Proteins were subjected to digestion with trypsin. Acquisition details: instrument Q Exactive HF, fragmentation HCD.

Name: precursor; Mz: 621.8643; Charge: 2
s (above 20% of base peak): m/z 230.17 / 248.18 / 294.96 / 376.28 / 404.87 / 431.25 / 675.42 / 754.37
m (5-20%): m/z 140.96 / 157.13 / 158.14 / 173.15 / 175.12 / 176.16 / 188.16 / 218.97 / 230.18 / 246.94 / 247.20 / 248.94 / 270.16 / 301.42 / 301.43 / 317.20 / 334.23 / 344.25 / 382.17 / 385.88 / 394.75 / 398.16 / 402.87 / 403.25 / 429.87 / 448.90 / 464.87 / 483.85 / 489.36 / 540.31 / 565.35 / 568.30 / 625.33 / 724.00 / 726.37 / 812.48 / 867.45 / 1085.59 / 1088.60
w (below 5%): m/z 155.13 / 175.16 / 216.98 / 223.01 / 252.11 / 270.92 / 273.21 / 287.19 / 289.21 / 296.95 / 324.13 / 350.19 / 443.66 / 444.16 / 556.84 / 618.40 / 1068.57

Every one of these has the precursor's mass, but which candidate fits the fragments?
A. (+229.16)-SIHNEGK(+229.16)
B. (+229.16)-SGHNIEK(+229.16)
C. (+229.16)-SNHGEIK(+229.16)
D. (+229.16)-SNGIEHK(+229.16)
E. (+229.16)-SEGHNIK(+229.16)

C - (+229.16)-SNHGEIK(+229.16).

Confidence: 99%
Peak annotations: 230.17 (whole tag), 289.21 (a1+), 317.20 (b1+), 324.13 (internal HGE), 376.28 (y1+), 403.25 (a2+), 431.25 (b2+), 489.36 (y2+), 540.31 (a3+), 568.30 (b3+), 618.40 (y3+), 625.33 (b4+), 675.42 (y4+), 726.37 (a5+), 754.37 (b5+), 812.48 (y5+), 867.45 (b6+)